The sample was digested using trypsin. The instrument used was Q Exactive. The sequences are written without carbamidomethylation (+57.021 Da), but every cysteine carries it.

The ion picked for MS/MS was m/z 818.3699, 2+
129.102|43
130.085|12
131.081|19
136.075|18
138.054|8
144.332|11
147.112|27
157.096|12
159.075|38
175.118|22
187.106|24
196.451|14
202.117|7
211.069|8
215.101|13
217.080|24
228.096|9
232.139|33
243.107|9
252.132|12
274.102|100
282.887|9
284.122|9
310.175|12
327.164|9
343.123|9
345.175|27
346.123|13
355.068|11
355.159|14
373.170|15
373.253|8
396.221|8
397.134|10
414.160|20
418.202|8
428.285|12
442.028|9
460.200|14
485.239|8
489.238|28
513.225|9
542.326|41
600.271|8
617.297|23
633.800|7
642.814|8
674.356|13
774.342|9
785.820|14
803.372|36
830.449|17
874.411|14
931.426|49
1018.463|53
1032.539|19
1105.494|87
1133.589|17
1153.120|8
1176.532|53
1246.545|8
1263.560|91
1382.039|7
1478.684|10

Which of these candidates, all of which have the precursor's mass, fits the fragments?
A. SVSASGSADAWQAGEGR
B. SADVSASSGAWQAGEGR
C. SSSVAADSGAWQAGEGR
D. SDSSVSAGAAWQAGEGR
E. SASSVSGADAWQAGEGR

B
Matches (b and y ions) = 9 for A, 16 for B, 9 for C, 7 for D and 8 for E.

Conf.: 0.99
Annotated peaks:
274.102	b3
1263.560	y13
1105.494	y11
1176.532	y12
1018.463	y10
931.426	y9
159.075	b2
803.372	y7
232.139	y2
489.238	y5
345.175	a4
187.106	int. VS
617.297	y6
175.118	y1
131.081	a2
373.170	b4
355.159	b4-H2O
460.200	b5
874.411	y8
215.101	int. DV
513.225	b6-H2O
600.271	y6-NH3
418.202	y4
1246.545	y13-NH3